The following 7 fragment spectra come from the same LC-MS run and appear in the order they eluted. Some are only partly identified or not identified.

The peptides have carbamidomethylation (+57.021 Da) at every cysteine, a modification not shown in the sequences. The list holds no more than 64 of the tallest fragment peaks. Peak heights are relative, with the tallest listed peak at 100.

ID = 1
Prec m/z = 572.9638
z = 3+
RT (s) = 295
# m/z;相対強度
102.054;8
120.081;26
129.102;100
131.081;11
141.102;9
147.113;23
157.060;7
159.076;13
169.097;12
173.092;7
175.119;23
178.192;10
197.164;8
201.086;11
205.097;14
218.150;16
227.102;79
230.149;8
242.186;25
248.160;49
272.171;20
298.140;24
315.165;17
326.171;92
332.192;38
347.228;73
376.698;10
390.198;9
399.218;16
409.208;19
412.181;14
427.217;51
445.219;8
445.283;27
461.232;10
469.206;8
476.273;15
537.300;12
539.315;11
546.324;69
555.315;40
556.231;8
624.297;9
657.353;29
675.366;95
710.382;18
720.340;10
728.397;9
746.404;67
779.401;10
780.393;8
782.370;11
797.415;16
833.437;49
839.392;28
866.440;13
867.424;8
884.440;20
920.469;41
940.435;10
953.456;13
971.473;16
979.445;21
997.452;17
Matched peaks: Imm-E 102.054, y1-H2O 129.102, SA-CO internal 131.081, PA-CO internal 141.102, y1 147.113, SA internal 159.076, PA internal 169.097, AE-CO internal 173.092, AE internal 201.086, y2 218.150, b2 242.186, PAE internal 298.140, y3-NH3 315.165, y3 332.192, PAEN internal 412.181, PAENG internal 469.206, b5 539.315, y5 546.324, PAENGS internal 556.231, y6-H2O 657.353, y6 675.366, b7 710.382, y7-H2O 728.397, y7 746.404, b8-H2O 779.401, b8-NH3 780.393, b8 797.415, y8 833.437, b9-H2O 866.440, b9-NH3 867.424, b9 884.440, y9 920.469, b10 971.473
Rank 1: KLPAENGSSSAETLNAK
Estimated confidence: confident
Modifications: none

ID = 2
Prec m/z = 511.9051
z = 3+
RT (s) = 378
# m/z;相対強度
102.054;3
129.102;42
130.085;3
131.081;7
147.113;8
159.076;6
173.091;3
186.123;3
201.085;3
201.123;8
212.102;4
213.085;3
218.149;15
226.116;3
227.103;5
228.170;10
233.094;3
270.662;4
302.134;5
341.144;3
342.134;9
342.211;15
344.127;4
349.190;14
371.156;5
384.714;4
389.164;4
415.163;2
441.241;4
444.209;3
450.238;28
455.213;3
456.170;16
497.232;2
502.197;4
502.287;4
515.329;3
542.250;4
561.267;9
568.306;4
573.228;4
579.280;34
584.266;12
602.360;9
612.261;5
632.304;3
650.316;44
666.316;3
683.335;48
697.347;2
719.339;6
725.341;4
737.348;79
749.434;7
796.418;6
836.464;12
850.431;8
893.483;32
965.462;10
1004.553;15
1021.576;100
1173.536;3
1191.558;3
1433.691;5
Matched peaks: no assignments
Rank 1: unassigned
Part of the spectrum fits: KGSFSALVGR, charge 2, m/z 511.29; its peaks: b2 186.123, y5 515.329, y6 602.360, y7 749.434, y8 836.464, y9 893.483

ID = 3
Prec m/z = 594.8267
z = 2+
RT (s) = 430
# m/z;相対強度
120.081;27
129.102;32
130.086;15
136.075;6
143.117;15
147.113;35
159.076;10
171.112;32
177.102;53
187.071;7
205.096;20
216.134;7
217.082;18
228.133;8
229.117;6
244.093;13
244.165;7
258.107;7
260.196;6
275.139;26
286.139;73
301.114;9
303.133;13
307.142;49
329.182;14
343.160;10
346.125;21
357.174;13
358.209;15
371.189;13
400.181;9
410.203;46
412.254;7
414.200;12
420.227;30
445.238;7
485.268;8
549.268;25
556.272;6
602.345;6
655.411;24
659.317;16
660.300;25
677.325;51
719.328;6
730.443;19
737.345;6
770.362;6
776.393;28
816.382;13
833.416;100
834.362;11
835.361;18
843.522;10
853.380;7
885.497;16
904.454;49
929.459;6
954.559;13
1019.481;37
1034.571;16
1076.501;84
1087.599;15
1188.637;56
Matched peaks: y1-H2O 129.102, y1-NH3 130.086, y1 147.113, b2 217.082, y2 260.196, b3 346.125, b7-NH3++ 400.181, y5 602.345, y6 730.443, b7 816.382, y7 843.522, b8 929.459, y8-H2O 954.559, y9 1087.599
Rank 1: TDELKNDLLK
Estimated confidence: fairly confident
Modifications: none

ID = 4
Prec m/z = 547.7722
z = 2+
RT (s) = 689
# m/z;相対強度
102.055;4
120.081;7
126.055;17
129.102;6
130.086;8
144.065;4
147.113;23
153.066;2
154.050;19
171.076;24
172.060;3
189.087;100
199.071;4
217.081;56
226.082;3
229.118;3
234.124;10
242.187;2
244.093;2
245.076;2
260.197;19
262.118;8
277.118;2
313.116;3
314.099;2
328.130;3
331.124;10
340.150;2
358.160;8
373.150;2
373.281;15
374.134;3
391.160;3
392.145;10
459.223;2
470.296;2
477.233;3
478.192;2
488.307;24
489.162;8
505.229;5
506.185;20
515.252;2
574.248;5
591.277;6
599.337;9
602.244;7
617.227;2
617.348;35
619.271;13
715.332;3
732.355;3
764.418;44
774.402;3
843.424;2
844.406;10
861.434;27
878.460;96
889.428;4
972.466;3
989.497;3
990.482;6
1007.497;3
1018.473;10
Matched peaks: Imm-E 102.055, Imm-F 120.081, y1-H2O 129.102, y1-NH3 130.086, y1 147.113, a2 189.087, b2-H2O 199.071, b2 217.081, EN-H2O internal 226.082, DL internal 229.118, NF-CO internal 234.124, y2-H2O 242.187, EN internal 244.093, ED internal 245.076, y2 260.197, NF internal 262.118, FE internal 277.118, b3-H2O 313.116, b3-NH3 314.099, b3 331.124, EDL-H2O internal 340.150, EDL internal 358.160, ENF-H2O internal 373.150, y3 373.281, FED-H2O internal 374.134, ENF internal 391.160, FED internal 392.145, y4-H2O 470.296, b4 478.192, y4 488.307, FEDL internal 505.229, NFED internal 506.185, y5-H2O 599.337, y5 617.348, y6 764.418, y7-NH3 861.434, y7 878.460, y8-H2O 989.497, y8-NH3 990.482, y8 1007.497
Rank 1: SENFEDLLK
Estimated confidence: confident
Modifications: none

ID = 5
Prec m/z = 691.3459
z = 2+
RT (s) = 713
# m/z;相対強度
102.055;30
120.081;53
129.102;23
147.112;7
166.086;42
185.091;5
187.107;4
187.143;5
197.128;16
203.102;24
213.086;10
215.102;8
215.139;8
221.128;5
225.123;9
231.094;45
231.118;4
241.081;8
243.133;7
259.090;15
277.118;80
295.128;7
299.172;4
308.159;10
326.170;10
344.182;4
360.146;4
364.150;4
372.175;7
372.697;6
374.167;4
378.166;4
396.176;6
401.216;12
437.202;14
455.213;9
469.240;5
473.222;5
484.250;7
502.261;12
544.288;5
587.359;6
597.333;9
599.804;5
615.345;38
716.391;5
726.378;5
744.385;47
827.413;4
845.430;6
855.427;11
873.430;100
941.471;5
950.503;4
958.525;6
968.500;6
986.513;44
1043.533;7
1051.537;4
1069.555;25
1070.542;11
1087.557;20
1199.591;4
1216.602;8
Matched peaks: Imm-E 102.055, Imm-F 120.081, y1 166.086, TI-CO internal 187.143, TI-H2O internal 197.128, TI internal 215.139, IE-H2O internal 225.123, EE-H2O internal 241.081, IE internal 243.133, EE internal 259.090, y2-H2O 277.118, y2 295.128, b7-H2O++ 299.172, TIE-H2O internal 326.170, TIE internal 344.182, IEE internal 372.175, b8++ 372.697, y3-H2O 378.166, y3 396.176, b5 401.216, TIEE internal 473.222, b6-H2O 484.250, b6 502.261, b11++ 544.288, b7-H2O 597.333, b12-H2O++ 599.804, b7 615.345, a8 716.391, b8-H2O 726.378, b8 744.385, a9 845.430, b9-H2O 855.427, b9 873.430, a10 958.525, b10-H2O 968.500, b10 986.513, b11-H2O 1069.555, b11-NH3 1070.542, b11 1087.557, b12 1216.602
Rank 1: KSGGATIEELTEF
Estimated confidence: confident
Modifications: none

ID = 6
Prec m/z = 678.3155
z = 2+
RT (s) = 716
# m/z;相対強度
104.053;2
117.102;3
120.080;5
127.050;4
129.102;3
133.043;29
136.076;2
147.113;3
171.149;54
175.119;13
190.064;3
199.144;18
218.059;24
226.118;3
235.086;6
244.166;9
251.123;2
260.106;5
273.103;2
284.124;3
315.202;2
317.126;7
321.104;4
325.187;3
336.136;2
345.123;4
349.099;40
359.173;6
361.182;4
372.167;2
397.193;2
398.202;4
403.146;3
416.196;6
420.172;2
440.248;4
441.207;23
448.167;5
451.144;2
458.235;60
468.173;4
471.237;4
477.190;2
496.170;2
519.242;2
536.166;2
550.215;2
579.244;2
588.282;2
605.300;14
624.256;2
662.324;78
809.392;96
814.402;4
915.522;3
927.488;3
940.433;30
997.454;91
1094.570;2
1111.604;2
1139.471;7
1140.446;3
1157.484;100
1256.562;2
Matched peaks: Imm-M 104.053, Imm-F 120.080, Imm-C(cam) 133.043, a2 171.149, y1 175.119, CG-CO internal 190.064, b2 199.144, CG internal 218.059, VC internal 260.106, PGE internal 284.124, VCG internal 317.126, GMF internal 336.136, CGM internal 349.099, b3 359.173, y3 361.182, b4 416.196, y4-NH3 441.207, VCGM internal 448.167, y4 458.235, CGMF internal 496.170, y10++ 579.244, y5-NH3 588.282, y5 605.300, y6 662.324, y7 809.392, y8 940.433, y9 997.454, y10-H2O 1139.471, y10 1157.484, y11 1256.562
Rank 1: VVCGMFGFPGER
Estimated confidence: confident
Modifications: only the fixed ones

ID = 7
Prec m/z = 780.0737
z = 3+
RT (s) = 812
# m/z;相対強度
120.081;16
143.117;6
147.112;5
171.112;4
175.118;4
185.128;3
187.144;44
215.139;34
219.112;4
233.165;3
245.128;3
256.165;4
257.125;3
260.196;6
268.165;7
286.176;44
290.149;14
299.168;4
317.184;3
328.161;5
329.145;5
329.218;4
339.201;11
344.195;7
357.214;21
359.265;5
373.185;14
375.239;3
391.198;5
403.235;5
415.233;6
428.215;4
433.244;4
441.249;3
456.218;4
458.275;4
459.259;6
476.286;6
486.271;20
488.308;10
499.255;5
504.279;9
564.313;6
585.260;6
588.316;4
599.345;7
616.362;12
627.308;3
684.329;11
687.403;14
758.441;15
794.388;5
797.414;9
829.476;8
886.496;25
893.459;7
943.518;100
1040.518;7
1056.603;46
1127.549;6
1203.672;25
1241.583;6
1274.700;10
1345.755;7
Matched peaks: no assignments
Rank 1: none found

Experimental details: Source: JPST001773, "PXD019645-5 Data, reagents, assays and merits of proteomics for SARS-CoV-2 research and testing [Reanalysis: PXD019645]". Digestion enzyme: trypsin. Spectrometer: Orbitrap Fusion Lumos.